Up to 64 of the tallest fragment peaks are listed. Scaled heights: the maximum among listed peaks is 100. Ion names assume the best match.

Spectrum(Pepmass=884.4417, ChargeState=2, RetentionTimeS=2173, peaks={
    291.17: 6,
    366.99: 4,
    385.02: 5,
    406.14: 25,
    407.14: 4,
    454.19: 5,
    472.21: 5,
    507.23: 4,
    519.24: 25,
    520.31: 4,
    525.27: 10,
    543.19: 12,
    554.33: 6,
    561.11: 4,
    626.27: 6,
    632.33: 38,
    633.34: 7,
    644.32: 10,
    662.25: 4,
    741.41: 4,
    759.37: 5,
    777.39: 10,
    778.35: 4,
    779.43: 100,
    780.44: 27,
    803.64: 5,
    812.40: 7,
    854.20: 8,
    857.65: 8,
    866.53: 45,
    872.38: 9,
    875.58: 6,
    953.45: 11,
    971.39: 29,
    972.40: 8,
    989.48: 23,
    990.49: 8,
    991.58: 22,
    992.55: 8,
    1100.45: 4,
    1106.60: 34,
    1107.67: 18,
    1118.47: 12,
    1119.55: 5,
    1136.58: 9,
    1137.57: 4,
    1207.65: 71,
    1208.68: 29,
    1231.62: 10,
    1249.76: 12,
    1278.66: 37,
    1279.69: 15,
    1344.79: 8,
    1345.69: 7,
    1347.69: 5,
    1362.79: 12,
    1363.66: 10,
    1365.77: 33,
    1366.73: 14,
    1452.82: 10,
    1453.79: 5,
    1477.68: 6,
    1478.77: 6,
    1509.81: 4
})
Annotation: {"y3+": 291.17, "b6-H2O+": 385.02, "y4+": 406.14, "y4+ isotope": 407.14, "b7-H2O+": 472.21, "y5+": 519.24, "y5+ isotope": 520.31, "b8-H2O+": 543.19, "b8+": 561.11, "y6+": 632.33, "y6+ isotope": 633.34, "b9-H2O+": 644.32, "b9+": 662.25, "b10-H2O+": 759.37, "b10+": 777.39, "b10+ isotope": 778.35, "y7+": 779.43, "y7+ isotope": 780.44, "y17++": 812.40, "b11-H2O+": 872.38, "precursor-H2O++": 875.58, "b12-H2O+": 971.39, "b12-H2O+ isotope": 972.40, "b12+": 989.48, "b12+ isotope": 990.49, "y9+": 991.58, "y9+ isotope": 992.55, "y10+": 1106.60, "y10+ isotope": 1107.67, "b13-H2O+": 1118.47, "b13-H2O+ isotope": 1119.55, "b13+": 1136.58, "b13+ isotope": 1137.57, "y11+": 1207.65, "y11+ isotope": 1208.68, "b14-H2O+": 1231.62, "y12+": 1278.66, "y12+ isotope": 1279.69, "b15-H2O+": 1344.79, "y13-H2O+": 1347.69, "b15+": 1362.79, "b15+ isotope": 1363.66, "y13+": 1365.77, "y13+ isotope": 1366.73, "y14+": 1452.82, "y14+ isotope": 1453.79, "b16+": 1477.68, "b16+ isotope": 1478.77, "y15+": 1509.81}
Best match: SGGGGSSATDLVFLIDGSK
Chance of being right: 0.99
Theoretical neutral mass: 1766.8687 Da
Precursor error: +0.1 ppm
Bonds covered: 13 of 18
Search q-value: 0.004
Observed mass: 1766.869 Da
Order taken from the database: S1-G2, L11-V12, G17-K19

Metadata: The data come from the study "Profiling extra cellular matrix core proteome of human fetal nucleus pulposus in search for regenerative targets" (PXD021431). Organism: Homo sapiens. Experimental condition: material: nucleus pulposus tissue; extract: total protein (RIPA and 2% SDS), SDS-PAGE pre-fractionated. Digestion protease: trypsin. Instrument = LTQ Orbitrap Velos; fragmentation = CID. Fragment masses are of low resolution, good to about 0.5 m/z.